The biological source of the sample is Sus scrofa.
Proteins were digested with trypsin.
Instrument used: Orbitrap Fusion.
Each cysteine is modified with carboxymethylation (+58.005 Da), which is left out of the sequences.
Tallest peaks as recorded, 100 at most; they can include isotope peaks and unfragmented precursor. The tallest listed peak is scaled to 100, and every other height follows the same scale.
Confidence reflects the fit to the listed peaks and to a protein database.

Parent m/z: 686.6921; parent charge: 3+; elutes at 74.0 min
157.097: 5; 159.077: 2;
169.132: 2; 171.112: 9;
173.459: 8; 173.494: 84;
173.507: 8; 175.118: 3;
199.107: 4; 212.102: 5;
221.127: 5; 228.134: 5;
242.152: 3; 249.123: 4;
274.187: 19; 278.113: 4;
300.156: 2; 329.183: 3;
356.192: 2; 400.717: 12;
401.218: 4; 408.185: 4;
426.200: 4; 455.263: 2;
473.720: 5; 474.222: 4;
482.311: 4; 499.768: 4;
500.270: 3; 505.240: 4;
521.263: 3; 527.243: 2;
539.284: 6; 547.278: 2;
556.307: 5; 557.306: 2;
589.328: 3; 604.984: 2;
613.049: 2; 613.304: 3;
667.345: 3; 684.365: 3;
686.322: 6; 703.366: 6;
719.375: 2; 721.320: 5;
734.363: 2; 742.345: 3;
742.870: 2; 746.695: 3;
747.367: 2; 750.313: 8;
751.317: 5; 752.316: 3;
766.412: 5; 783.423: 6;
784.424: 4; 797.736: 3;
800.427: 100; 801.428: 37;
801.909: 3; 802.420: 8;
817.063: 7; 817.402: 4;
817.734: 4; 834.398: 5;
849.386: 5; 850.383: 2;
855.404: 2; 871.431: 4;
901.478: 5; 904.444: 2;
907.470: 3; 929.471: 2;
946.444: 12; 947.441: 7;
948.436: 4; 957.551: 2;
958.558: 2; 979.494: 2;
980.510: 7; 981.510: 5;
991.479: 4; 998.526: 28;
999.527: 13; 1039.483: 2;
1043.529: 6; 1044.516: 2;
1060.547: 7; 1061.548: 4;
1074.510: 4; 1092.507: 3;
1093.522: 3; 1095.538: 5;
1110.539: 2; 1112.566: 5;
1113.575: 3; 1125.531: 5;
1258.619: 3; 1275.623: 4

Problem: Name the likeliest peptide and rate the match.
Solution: GVATNIQVYNPTPNSLDVR
Probability correct: 99%

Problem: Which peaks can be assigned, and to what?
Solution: 157.10 [b2], 171.11 [internal-VA], 175.12 [y1], 199.11 [internal-PT], 212.10 [internal-NP], 228.13 [b3], 242.15 [internal-IQ], 274.19 [y2], 278.11 [internal-YN], 329.18 [b4], 356.19 [internal-NIQ], 400.72 [y7(2+)], 401.22 [y7(2+) 13C], 426.20 [b5-NH3], 455.26 [internal-NIQV], 499.77 [y9(2+)], 500.27 [y9(2+) 13C], 505.24 [internal-QVYN], 527.24 [internal-PNSLD], 539.28 [b6-NH3], 556.31 [b6], 557.31 [b6 13C], 589.33 [y5], 667.35 [b7-NH3], 684.37 [b7], 703.37 [y6], 742.87 [y13-H2O(2+)], 766.41 [b8-NH3], 783.42 [b8], 784.42 [b8 13C], 800.43 [y7], 801.43 [y7 13C], 901.48 [y8], 907.47 [y16-NH3(2+)], 929.47 [b9-NH3], 980.51 [y9-H2O], 981.51 [y9-H2O 13C], 998.53 [y9], 999.53 [y9 13C], 1043.53 [b10-NH3], 1060.55 [b10], 1061.55 [b10 13C], 1095.54 [y10-NH3], 1112.57 [y10], 1113.58 [y10 13C], 1258.62 [b12], 1275.62 [y11]

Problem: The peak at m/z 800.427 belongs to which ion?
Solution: You are looking at y7 at m/z 800.427, which corresponds to the last 7 residues (PNSLDVR), charge 1+.

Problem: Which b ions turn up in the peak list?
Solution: b2, b3, b4, b6, b7, b8, b10 and b12.

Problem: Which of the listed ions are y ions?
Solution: y1, y2, y5, y6, y7, y8, y9, y10 and y11.

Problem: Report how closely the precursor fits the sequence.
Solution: Theoretical m/z 686.6920; mass error +0.1 ppm.